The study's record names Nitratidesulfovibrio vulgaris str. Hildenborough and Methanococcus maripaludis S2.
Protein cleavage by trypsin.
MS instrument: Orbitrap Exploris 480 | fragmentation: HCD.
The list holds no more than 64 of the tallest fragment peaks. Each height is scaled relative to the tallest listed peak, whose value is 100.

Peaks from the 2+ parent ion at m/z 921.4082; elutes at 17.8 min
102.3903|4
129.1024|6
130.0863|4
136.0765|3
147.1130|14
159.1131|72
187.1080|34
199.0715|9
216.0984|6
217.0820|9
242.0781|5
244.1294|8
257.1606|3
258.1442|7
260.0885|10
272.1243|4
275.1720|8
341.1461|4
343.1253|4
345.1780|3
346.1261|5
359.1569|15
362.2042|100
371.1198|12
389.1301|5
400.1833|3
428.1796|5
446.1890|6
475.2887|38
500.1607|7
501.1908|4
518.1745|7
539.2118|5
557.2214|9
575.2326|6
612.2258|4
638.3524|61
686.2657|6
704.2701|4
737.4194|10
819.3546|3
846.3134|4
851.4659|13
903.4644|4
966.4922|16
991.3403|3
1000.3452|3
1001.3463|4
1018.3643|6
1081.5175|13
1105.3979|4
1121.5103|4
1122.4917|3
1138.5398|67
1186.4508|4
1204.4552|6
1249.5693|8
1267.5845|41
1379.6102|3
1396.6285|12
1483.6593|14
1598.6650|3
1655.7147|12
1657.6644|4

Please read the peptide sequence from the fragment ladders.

The precursor m/z of 921.4082 at charge 2+ translates to a neutral mass of 1840.802 Da.

y ladder from the C-terminus, baseline water + proton = 19.018:
y1 147.1130: +128.0952 = K
y2 275.1720: +128.0590 = Q
y3 362.2042: +87.0322 = S
y4 475.2887: +113.0845 = L/I
y5 638.3524: +163.0637 = Y
y6 737.4194: +99.0670 = V
y7 851.4659: +114.0465 = N
y8 966.4922: +115.0263 = D
y9 1081.5175: +115.0253 = D
y10 1138.5398: +57.0223 = G
y11 1267.5845: +129.0447 = E
y12 1396.6285: +129.0440 = E
y13 1483.6593: +87.0308 = S
y15 1655.7147: +172.0554 = a mass that would fit D + G
From the final y ion to the full peptide (MH+): 186.09 = a mass that would fit W, or S + V

b ladder, read from the N-terminal end, beginning with a proton (1.007):
b2 187.1080: +186.1007 = a mass that would fit S + V
b3 244.1294: +57.0214 = G
b4 359.1569: +115.0275 = D
b5 446.1890: +87.0321 = S
b6 575.2326: +129.0436 = E
b7 704.2701: +129.0375 = E
b 1105.3979: +401.1278 = an open gap
b 1204.4552: +99.0573 = V

Partial sequence: [186.1007]GDSEEGDDNVYLSQK. Mass does not tell L from I, so L stands for either.

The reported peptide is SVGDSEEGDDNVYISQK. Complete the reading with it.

186.1007: SV, 186.100 by calculation
The peptide's calculated mass is 1840.796 Da.

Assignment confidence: 99%
Annotation:
- 362.2042: y(3)
- 159.1131: a(2)
- 1138.5398: y(10)
- 638.3524: y(5)
- 1267.5845: y(11)
- 475.2887: y(4)
- 187.1080: b(2)
- 966.4922: y(8)
- 359.1569: b(4)
- 1483.6593: y(13)
- 147.1130: y(1)
- 1081.5175: y(9)
- 851.4659: y(7)
- 1655.7147: y(15)
- 1396.6285: y(12)
- 260.0885: internal GDS
- 737.4194: y(6)
- 557.2214: b(6)-H2O
- 217.0820: internal SE
- 199.0715: internal SE-H2O
- 275.1720: y(2)
- 244.1294: b(3)
- 1249.5693: y(11)-H2O
- 258.1442: y(2)-NH3
- 1204.4552: b(12)
- 129.1024: y(1)-H2O
- 216.0984: internal SQ
- 575.2326: b(6)
- 446.1890: b(5)
- 686.2657: b(7)-H2O
- 346.1261: internal SEE
- 428.1796: b(5)-H2O
- 242.0781: internal GDS-H2O
- 389.1301: internal GDSE
- 1186.4508: b(12)-H2O
- 704.2701: b(7)
- 341.1461: b(4)-H2O
- 272.1243: internal VGD
- 1121.5103: y(10)-NH3
- 1105.3979: b(11)
- 130.0863: y(1)-NH3
- 1379.6102: y(12)-NH3
- 257.1606: y(2)-H2O
- 136.0765: imm(Y)
- 819.3546: y(15)-H2O++
- 345.1780: y(3)-NH3